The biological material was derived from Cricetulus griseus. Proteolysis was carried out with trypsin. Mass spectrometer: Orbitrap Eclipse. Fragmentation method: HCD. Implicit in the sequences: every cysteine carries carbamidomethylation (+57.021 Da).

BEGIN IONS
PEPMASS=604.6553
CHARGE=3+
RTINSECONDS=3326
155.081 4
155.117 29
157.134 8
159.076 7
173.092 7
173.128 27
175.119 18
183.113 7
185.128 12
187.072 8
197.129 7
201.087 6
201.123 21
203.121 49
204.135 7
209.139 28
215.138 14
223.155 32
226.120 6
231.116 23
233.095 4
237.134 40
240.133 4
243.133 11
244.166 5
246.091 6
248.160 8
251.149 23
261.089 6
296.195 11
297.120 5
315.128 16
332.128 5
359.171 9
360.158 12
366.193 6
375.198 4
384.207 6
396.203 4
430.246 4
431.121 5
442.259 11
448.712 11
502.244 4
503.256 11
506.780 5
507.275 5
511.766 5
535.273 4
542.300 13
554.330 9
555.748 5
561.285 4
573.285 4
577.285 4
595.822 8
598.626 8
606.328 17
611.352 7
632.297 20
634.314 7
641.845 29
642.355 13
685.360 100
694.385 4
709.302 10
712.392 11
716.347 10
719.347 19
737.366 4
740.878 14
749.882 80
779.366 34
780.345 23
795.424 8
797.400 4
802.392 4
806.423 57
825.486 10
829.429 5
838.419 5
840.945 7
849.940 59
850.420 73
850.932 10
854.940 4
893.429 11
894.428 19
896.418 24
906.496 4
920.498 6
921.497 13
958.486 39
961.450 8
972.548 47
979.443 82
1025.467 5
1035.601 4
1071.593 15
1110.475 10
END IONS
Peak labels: a2 173.128; y1 175.119; b2-18 183.113; b2 201.123; b3-18 296.195; y8(2+) 442.259; y9(2+) 506.780; y10(2+) 542.300; y11(2+) 606.328; y12(2+) 641.845; y13(2+) 685.360; y14-18(2+) 740.878; y14(2+) 749.882; y15(2+) 806.423; y16(2+) 849.940
Match: LSLESAQAEPVRTPASR
Estimated probability: 99%
Theoretical neutral mass: 1810.9537 Da
Precursor error: -5.3 ppm
Share of listed intensity explained: 30%
Looks chimeric with: HIYFITGETK (2+, m/z 604.82): y2 248.160; b2 251.149; y5 535.273; b4 561.285; y7 795.424; y8 958.486